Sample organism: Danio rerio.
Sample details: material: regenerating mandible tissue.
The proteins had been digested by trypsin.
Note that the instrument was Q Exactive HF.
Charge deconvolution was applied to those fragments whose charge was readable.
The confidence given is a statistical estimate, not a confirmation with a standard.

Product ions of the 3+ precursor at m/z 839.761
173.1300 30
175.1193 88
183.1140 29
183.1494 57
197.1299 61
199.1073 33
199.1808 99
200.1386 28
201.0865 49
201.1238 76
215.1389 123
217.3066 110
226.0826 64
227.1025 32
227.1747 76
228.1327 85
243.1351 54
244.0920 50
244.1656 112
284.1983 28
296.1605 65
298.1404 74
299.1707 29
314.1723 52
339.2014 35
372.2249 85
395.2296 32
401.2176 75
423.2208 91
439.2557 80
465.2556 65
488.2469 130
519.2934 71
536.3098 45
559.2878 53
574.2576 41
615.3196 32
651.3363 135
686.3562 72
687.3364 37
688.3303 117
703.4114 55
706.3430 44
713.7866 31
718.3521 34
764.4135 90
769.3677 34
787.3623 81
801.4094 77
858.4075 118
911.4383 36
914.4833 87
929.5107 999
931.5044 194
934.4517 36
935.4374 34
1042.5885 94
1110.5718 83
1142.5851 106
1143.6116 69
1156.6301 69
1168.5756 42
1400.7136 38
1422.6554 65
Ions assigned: 244.1656 y2, 372.2249 y4, 519.2934 y5, 703.4114 y7, 929.5107 y9, 465.2556 y9++, 1042.5885 y10, 1156.6301 y11, 243.1351 b2, 314.1723 b3, 787.3623 b8, 858.4075 b9, 296.1605 b3-H2O, 769.3677 b8-H2O, 215.1389 a2, 298.1404 internal PEA
Candidate peptides: {"ELAAEMAAAFLNENLPEAIFGAPK": 0.90}
Modifications: none; Matched intensity: 41%; From protein: Splicing factor 3B subunit 3 (sf3b3, Q1LVE8); Residues: 833-856; Taxon: Danio rerio; Precursor neutral mass: 2516.261 Da; Order not shown by the fragments: E1-L2, A4-A8, F10-E13, P16-E17, A18-I19, G21-A22, P23-K24